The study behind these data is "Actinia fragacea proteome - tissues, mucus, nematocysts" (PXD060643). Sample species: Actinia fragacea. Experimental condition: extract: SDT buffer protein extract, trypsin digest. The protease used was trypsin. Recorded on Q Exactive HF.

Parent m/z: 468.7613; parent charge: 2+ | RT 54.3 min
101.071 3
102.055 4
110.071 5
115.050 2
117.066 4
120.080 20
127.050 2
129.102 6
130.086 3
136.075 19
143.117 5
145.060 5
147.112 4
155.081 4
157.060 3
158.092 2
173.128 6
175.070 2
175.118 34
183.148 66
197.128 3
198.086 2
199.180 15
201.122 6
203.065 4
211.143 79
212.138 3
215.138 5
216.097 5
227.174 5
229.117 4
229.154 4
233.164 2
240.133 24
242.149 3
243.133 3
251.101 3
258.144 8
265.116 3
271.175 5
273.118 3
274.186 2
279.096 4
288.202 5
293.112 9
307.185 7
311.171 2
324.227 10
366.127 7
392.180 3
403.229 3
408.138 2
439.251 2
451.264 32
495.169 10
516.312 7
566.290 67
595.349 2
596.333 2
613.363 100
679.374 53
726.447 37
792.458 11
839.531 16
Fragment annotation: y4 (566.290), y5 (679.374), y1 (175.118), y3 (451.264), b3-H2O (240.133), Y immonium (136.075), y6 (792.458), b3 (258.144), y2-NH3 (271.175), b2 (145.060), y2 (288.202), a2 (117.066), int. IDY (392.180), y1-NH3 (158.092), b2-H2O (127.050)
Top candidate: GSLIDYLR (99%)
Modifications: none; Calculated monoisotopic mass: 935.5076 Da; Explained intensity: 35%; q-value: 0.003; Neutral mass: 935.508 Da; Residues whose order the peaks leave open: G1-S2